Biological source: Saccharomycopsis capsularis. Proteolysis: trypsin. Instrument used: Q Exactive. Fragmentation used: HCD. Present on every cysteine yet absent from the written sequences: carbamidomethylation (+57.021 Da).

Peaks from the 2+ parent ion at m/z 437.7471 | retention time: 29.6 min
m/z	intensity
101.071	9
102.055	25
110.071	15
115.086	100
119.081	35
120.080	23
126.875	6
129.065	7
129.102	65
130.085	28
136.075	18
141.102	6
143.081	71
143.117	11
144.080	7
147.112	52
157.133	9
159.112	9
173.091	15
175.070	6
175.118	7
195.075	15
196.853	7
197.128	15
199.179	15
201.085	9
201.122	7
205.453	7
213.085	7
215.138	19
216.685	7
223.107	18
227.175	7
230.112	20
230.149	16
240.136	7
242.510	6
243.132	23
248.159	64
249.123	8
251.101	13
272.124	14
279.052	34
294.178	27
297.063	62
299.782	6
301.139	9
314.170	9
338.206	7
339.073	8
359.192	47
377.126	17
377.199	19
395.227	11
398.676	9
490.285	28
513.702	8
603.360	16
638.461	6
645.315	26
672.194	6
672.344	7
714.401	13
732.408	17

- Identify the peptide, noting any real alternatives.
  AAELIETK (0.99)

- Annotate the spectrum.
  y1 +K at 147.112 | y2 +T at 248.159 | y3 +E at 377.199 | y4 +I at 490.285 | y5 +L at 603.360 | y6 +E at 732.408 | b2 +AA at 143.081 | b3 +E at 272.124 | y1-H2O at 129.102 | y1-NH3 at 130.085 | y2-H2O at 230.149 | y3-H2O at 359.192 | y6-H2O at 714.401 | a2 at 115.086 | int AEL at 314.170 | Imm-E at 102.055

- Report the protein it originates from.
  Multifunctional fusion protein (DASC09_034610, A0AAV5QNI9, Saccharomycopsis crataegensis), residues 199 to 206.

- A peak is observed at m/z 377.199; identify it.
  For m/z 377.199, the assignment is y3: the last 3 residues (ETK), charge 1+.